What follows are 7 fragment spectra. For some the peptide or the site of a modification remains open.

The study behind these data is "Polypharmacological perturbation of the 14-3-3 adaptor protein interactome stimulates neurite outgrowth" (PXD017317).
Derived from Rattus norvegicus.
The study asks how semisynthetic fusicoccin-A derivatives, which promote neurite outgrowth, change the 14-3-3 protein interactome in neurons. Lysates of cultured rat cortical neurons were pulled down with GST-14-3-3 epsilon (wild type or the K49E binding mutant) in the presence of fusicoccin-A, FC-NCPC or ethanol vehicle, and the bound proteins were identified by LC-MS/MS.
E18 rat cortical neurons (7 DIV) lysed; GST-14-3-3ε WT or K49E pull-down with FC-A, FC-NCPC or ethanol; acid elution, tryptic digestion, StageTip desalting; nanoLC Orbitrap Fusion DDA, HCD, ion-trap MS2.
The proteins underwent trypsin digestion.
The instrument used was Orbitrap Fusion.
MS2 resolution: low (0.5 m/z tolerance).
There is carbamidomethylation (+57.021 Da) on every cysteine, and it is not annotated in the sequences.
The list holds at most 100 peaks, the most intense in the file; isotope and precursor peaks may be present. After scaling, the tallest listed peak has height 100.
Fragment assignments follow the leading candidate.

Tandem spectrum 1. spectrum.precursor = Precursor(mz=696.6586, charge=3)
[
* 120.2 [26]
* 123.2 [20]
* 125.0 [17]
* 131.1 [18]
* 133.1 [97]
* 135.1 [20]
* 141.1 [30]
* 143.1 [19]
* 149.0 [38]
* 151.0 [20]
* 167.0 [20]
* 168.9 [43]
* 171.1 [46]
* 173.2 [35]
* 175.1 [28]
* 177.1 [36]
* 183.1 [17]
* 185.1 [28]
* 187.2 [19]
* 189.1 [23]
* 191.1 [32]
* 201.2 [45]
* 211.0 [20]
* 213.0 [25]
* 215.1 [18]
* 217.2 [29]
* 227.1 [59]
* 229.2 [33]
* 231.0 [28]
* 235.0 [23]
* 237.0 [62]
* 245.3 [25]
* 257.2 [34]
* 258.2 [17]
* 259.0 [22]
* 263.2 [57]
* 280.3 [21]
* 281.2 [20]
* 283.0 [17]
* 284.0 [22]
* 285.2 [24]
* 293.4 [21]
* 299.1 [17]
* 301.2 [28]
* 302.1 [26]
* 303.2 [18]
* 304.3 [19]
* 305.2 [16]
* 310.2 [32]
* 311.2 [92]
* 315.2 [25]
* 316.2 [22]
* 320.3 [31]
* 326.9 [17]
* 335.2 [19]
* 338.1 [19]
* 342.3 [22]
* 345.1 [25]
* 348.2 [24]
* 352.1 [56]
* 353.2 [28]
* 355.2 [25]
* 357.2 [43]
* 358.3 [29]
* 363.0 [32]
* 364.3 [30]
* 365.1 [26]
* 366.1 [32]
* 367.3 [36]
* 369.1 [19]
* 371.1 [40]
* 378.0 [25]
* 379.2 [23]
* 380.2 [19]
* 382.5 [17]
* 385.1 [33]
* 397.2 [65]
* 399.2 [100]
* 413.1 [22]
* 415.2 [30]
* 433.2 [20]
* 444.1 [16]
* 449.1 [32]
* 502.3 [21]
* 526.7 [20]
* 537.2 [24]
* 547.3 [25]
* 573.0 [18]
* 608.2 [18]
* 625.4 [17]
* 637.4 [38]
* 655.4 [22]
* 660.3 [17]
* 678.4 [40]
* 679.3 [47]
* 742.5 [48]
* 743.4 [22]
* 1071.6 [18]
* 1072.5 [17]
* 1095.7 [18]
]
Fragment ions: no assignments
Suggested sequence: unidentified

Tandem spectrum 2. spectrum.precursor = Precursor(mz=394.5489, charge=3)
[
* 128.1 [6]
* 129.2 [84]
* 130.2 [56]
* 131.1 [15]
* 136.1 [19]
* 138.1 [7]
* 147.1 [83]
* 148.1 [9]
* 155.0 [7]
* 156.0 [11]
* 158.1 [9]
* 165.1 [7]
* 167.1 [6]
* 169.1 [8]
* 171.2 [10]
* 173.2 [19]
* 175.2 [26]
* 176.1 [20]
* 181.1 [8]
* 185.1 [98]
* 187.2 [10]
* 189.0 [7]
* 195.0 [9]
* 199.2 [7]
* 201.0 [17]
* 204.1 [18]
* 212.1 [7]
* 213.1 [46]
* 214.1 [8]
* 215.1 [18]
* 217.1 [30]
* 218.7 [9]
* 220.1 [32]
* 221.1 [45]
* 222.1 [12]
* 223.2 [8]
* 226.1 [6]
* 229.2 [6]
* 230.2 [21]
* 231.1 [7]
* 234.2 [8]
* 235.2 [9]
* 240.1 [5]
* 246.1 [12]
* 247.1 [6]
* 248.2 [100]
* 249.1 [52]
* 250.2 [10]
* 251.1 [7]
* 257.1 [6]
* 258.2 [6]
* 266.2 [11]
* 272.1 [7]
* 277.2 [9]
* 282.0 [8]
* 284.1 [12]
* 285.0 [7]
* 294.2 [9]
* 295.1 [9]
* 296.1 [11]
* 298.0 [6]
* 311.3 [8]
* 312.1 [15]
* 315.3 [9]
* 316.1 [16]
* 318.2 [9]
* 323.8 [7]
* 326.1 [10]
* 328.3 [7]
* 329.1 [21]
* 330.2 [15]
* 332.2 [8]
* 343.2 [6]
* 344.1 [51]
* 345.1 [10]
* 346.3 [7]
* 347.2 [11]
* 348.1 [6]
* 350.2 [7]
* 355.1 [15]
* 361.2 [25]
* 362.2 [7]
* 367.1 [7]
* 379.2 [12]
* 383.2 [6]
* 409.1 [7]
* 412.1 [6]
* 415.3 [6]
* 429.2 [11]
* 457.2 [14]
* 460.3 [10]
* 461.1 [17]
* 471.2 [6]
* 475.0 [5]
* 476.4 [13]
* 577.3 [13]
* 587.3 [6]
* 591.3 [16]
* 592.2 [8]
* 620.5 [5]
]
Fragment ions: 147.1 y1 +K, 248.2 y2 +T, 347.2 y3 +V, 460.3 y4 +L, 379.2 b3 +LQH, 129.2 y1-H2O, 296.1 b5++ or y5++, 591.3 y5 or b5
Suggested sequence: LQHPDMLVTK
Match probability: 95%
Mods: none
Calculated mass: 1180.6274 Da
From protein: Band 4.1-like protein 1 (Epb41l1, Q9WTP0)

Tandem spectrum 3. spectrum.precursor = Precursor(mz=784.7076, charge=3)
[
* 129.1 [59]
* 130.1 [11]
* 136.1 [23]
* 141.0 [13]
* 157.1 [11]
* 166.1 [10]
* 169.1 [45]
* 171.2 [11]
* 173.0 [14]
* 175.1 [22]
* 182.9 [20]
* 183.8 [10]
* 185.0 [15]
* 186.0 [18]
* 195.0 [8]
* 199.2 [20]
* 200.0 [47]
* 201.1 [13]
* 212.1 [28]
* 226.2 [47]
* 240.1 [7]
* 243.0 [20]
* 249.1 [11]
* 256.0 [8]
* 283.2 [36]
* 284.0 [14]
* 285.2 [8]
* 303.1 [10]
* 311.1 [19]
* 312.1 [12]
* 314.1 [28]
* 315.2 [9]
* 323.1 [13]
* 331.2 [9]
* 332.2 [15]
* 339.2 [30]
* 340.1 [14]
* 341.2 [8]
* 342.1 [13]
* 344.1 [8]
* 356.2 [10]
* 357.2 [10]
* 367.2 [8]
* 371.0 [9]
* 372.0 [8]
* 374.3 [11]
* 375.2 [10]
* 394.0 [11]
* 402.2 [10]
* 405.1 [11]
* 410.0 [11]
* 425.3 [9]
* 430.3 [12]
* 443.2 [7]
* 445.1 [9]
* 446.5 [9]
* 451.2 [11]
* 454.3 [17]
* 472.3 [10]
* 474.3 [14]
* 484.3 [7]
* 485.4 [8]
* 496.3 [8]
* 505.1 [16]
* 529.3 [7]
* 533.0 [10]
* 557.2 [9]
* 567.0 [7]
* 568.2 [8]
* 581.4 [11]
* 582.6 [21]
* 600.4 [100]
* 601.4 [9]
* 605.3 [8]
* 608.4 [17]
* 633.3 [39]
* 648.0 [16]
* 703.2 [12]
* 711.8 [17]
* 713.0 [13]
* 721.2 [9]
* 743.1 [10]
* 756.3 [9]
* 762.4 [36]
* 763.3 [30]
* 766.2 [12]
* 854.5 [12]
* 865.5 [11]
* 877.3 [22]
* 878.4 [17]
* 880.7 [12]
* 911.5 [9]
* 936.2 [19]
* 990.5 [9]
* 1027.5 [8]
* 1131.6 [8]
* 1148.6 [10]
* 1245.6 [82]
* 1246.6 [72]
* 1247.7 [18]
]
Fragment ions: no assignments
Suggested sequence: no reliable match

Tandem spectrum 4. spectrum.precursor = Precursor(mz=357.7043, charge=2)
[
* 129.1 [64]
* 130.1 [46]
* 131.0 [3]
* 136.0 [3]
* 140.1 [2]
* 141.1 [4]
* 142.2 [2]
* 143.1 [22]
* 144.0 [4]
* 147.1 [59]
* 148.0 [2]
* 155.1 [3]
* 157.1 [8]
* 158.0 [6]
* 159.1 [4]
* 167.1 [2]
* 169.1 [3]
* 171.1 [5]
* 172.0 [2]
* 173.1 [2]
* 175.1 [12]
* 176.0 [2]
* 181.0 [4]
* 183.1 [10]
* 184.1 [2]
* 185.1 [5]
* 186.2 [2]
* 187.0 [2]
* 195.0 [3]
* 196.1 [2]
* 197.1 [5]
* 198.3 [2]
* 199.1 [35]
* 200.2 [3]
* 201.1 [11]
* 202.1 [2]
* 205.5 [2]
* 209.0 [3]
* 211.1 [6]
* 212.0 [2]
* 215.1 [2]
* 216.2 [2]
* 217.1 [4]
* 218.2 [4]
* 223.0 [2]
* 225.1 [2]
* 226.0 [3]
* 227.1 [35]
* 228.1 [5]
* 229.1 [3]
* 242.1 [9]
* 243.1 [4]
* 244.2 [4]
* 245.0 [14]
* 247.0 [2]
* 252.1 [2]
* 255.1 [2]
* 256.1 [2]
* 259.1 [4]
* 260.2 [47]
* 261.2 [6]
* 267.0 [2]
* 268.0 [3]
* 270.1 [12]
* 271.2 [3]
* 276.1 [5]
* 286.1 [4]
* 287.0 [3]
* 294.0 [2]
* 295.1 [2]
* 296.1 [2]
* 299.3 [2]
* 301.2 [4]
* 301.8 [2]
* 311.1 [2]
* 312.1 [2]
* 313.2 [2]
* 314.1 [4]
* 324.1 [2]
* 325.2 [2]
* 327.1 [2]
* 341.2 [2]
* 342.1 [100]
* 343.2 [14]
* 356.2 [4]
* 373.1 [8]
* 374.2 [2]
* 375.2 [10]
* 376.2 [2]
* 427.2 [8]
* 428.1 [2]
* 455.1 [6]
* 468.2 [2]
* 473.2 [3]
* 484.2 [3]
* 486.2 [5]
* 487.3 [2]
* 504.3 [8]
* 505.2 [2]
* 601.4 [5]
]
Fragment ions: no assignments
Suggested sequence: not identified

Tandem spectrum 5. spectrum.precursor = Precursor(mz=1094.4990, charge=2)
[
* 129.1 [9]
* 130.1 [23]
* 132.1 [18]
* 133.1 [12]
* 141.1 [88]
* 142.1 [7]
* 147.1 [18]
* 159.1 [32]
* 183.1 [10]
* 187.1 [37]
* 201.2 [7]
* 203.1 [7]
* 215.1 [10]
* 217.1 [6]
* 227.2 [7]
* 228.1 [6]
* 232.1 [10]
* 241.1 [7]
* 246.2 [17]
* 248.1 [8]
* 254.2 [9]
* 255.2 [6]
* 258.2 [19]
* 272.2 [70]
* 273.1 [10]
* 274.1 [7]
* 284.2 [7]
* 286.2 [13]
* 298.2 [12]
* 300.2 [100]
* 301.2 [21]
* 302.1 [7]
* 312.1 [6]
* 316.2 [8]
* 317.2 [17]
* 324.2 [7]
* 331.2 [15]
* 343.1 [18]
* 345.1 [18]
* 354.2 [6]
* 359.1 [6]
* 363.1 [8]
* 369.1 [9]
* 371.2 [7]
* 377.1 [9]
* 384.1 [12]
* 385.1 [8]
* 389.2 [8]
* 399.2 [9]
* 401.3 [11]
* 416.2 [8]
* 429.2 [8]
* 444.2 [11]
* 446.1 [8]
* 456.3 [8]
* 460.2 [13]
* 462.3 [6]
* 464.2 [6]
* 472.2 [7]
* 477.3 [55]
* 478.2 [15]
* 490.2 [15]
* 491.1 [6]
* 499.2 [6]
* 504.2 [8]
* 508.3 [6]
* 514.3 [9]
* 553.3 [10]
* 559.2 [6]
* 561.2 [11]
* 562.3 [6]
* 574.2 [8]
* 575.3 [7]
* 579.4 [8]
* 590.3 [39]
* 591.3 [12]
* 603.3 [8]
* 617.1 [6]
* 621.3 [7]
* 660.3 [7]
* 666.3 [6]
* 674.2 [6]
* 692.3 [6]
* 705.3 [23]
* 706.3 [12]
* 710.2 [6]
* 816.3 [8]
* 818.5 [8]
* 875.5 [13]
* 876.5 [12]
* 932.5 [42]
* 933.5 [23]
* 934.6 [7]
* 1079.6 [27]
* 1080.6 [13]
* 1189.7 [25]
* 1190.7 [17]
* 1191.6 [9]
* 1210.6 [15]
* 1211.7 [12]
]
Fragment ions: no assignments
Suggested sequence: unknown

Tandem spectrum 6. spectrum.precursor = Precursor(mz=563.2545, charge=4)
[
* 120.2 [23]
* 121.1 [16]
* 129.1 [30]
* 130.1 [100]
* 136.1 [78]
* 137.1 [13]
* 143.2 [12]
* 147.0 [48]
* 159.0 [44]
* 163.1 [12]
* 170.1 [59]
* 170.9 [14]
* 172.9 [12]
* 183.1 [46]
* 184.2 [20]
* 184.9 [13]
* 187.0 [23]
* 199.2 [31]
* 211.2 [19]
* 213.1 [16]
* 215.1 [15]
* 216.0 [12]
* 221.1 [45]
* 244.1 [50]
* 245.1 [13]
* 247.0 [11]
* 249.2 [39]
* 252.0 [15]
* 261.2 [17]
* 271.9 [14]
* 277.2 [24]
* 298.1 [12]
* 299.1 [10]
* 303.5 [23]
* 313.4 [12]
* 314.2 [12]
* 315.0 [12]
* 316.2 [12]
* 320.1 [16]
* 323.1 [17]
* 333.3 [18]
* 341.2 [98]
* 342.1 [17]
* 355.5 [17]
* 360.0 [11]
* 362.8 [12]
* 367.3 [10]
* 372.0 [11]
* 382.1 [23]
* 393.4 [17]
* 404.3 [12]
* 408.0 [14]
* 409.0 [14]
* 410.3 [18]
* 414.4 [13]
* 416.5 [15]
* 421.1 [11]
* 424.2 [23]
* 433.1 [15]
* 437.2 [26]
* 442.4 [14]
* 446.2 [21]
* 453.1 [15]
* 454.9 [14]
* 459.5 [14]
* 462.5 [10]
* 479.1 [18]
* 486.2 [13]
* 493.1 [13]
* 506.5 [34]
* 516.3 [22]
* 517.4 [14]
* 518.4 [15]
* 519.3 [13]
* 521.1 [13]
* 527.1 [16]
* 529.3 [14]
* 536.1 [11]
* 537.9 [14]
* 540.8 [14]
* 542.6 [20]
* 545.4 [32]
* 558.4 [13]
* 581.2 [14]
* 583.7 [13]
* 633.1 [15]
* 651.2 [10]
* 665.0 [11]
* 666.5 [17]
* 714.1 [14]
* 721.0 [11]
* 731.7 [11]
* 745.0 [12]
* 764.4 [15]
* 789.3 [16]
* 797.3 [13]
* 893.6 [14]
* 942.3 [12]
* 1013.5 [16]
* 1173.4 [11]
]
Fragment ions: no assignments
Suggested sequence: unassigned

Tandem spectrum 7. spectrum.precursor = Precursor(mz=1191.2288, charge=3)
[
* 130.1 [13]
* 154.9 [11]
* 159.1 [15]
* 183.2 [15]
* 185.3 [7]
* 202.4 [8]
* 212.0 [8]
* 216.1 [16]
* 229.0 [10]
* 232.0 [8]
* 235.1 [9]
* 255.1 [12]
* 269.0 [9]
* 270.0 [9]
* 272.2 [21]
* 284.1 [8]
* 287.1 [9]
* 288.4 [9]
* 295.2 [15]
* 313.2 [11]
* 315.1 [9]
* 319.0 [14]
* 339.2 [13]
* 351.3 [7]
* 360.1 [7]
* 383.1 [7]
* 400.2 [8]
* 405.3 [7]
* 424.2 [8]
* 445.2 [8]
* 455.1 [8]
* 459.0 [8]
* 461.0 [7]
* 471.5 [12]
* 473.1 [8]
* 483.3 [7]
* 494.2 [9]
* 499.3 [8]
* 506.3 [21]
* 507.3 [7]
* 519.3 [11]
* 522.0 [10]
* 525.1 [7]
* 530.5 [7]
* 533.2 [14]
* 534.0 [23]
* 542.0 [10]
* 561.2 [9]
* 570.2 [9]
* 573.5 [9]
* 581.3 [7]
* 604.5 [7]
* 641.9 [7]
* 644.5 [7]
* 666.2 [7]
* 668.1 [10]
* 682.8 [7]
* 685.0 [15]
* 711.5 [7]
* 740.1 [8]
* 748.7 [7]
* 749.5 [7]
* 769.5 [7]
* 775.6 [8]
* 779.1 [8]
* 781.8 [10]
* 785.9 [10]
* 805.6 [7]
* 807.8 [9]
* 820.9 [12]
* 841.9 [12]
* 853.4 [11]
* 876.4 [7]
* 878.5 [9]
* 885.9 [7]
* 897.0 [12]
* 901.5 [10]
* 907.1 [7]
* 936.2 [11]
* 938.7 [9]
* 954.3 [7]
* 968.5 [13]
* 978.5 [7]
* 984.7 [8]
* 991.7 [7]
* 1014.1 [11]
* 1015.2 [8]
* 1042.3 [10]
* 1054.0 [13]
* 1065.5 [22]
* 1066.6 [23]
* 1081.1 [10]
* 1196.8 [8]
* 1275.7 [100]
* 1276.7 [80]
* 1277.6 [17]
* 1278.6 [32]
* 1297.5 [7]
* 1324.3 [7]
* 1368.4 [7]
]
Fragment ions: no assignments
Suggested sequence: no peptide assigned